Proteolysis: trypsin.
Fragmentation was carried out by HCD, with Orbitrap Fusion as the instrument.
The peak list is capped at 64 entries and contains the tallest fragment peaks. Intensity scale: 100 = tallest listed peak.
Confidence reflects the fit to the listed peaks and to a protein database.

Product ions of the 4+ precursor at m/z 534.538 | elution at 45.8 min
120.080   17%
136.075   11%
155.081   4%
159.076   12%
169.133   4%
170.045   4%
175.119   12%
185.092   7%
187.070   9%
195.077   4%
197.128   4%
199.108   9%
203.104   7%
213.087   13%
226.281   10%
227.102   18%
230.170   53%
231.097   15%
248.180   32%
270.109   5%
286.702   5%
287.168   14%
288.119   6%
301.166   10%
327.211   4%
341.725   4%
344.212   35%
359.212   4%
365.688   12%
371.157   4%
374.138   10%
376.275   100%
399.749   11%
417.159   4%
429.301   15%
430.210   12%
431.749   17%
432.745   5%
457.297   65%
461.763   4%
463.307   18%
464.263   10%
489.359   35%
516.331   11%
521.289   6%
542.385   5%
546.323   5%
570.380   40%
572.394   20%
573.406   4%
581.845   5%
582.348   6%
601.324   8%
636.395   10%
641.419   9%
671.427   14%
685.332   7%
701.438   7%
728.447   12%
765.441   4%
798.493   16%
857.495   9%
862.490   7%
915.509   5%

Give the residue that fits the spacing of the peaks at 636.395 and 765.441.
Subtraction gives 129.046, which matches the residue mass of glutamate (E) (129.043).

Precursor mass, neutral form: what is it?
The value is 2134.123 Da, the product of (m/z − 1.00728) and 4.

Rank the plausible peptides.
[TMT6plex]-NLLTGETEADPEM[Oxidation]IK[TMT6plex]
Estimated confidence: almost certain, 99%
Competing matches: none

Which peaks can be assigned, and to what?
* 159.076 = int(TG)
* 185.092 = int(DP-CO)
* 187.070 = int(GE)
* 199.108 = int(PE-CO)
* 203.104 = int(ET-CO)
* 213.087 = int(DP)
* 227.102 = int(PE)
* 230.170 = intact tag
* 231.097 = int(ET)
* 270.109 = int(TGE-H2O)
* 288.119 = int(TGE)
* 344.212 = b1
* 374.138 = int(PEM[Oxidation])
* 376.275 = y1
* 399.749 = y5-CH4SO^2
* 417.159 = int(GETE)
* 429.301 = a2
* 431.749 = y5^2
* 457.297 = b2
* 489.359 = y2
* 542.385 = a3
* 570.380 = b3
* 572.394 = y3-CH4SO
* 636.395 = y3
* 671.427 = b4
* 701.438 = y4-CH4SO
* 728.447 = b5
* 765.441 = y4
* 798.493 = y5-CH4SO
* 857.495 = b6
* 862.490 = y5

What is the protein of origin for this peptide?
Putative lipid scramblase CLPTM1 (CLPTM1, O96005), residues 210 to 224.

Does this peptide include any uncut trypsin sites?
Zero missed sites.